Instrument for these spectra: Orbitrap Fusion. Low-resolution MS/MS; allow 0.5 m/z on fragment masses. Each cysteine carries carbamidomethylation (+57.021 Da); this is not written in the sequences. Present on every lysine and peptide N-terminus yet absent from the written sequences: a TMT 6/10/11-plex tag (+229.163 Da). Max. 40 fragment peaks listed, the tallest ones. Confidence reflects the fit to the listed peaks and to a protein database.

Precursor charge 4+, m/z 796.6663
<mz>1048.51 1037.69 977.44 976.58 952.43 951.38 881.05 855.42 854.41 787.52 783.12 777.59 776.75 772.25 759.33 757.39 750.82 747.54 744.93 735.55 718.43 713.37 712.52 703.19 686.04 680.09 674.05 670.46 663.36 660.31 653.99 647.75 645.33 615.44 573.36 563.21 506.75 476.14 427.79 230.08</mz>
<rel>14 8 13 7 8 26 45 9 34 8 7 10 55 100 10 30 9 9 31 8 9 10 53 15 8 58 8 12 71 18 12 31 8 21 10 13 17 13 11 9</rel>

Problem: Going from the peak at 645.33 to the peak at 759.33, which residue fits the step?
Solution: The peaks are 114.00 apart, matching asparagine (N) with residue mass 114.04.

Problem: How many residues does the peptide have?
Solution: 28 residues in total.

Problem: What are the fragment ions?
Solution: {"563.21": "y5+", "660.31": "y6+", "757.39": "y7+", "854.41": "y8+", "427.79": "y8++", "951.38": "y9+", "476.14": "y9++", "1048.51": "y10+", "573.36": "y11++", "670.46": "y13++", "881.05": "y17++", "645.33": "b5+", "759.33": "b6+", "506.75": "b8++", "1037.69": "y20-H3PO4++", "663.36": "b11-H3PO4++", "744.93": "b19+++ or b20-H3PO4+++", "772.25": "precursor-H3PO4++++", "855.42": "y8+ iso1", "952.43": "y9+ iso1"}

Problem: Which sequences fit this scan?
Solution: SAGAENPRPFS[+79.9663]PPRAPPPPPPPPPPPPR 0.99